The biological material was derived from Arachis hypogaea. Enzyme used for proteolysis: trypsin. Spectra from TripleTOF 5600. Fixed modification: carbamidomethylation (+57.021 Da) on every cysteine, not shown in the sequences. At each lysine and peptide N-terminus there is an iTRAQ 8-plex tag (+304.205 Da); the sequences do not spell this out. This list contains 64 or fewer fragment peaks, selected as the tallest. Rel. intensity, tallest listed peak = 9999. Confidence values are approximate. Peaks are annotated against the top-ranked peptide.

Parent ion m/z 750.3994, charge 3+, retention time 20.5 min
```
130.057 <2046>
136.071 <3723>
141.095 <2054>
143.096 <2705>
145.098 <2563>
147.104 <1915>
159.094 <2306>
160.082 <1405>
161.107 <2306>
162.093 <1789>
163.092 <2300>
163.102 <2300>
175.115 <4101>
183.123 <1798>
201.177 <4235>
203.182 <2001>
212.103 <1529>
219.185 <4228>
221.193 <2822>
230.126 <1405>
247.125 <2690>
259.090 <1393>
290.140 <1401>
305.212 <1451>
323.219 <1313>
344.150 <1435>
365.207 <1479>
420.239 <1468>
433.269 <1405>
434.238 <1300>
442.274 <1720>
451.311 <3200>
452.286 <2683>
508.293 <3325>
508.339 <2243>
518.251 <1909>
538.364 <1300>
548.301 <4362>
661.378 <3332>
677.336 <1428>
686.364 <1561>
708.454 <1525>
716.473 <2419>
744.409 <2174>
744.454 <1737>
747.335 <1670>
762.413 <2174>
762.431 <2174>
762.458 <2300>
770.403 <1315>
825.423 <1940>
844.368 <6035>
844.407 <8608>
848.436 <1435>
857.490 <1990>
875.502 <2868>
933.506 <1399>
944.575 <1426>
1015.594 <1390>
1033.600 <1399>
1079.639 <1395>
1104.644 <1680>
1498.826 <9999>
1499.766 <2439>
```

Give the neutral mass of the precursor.
2248.176 Da, where the mass equals 3 times (m/z − 1.00728).

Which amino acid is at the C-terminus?
Arginine, symbol R.

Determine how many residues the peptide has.
It has 18 residues.

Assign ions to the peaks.
y7+ = 844.368; b2+ = 548.301; y1+ = 175.115; b3+ = 661.378; b5+ = 875.502; b4-H2O+ = 744.409; b4+ = 762.431; b5-H2O+ = 857.490; y4+ = 518.251; y6+ = 747.335; intact tag = 305.212; b1+ = 433.269; y2+ = 290.140; b7+ = 1033.600

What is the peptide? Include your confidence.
{"QDITITGASTLPNDEVDR": "99%"}

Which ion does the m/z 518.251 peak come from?
The ion at m/z 518.251 is y4+, corresponding to the last 4 residues (EVDR), charge 1+.

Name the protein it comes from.
Uncharacterized protein (Ahy_B04g069270, A0A444ZC42), residues 559 to 576; number of other genes with the same peptide: 1.